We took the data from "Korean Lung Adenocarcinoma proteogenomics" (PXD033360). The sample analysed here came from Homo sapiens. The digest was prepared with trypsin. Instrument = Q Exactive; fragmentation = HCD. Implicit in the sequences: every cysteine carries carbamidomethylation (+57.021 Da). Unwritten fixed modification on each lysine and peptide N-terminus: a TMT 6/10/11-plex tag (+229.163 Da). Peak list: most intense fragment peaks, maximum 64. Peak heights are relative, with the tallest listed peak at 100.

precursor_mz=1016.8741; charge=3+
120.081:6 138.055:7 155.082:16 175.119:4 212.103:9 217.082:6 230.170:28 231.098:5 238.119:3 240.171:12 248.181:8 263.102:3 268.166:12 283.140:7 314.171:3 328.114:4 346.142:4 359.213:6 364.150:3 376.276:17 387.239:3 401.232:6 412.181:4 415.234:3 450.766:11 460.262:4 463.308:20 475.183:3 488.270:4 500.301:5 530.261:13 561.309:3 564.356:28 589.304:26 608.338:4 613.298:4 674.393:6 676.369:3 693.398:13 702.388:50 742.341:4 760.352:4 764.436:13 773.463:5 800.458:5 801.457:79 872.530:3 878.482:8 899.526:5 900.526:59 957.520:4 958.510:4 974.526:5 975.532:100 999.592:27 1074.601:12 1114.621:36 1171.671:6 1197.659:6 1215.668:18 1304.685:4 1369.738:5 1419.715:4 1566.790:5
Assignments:
376.276: y1 +K
463.308: y2 +S
564.356: y3 +T
693.398: y4 +E
764.436: y5 +A
878.482: y6 +N
975.532: y7 +P
488.270: y7^2
1074.601: y8 +V
1304.685: y10 +TE
1419.715: y11 +D
1566.790: y12 +F
359.213: b1 +E
460.262: b2 +T
589.304: b3 +E
702.388: b4 +L
801.457: b5 +V
900.526: b6 +V
999.592: b7 +V
1114.621: b8 +D
1215.668: b9 +T
1369.738: b11 +PG
676.369: y4-17
957.520: y7-18
958.510: y7-17
1197.659: b9-18
561.309: a3
674.393: a4
773.463: a5
872.530: a6
155.082: int(PG)
212.103: int(PN)
217.082: int(DT)
231.098: int(TE)
263.102: int(FD)
268.166: int(PGI)
283.140: int(PNA)
314.171: int(VVD)
346.142: int(FDT-18)
364.150: int(FDT)
412.181: int(PNAE)
415.234: int(PGIF)
530.261: int(PGIFD)
120.081: F immonium
230.170: whole tag
What it could be:
#1 ETELVVVDTPGIFDTEVPNAETSK [99%]
Molecular formula: C129[13C]8H220N28[15N]2O47
Precursor error: +1.6 ppm
Intensity explained: 87%
Cleavages seen: 21 of 23
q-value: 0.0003
Protein's organism: Homo sapiens
Measured neutral mass: 3047.600 Da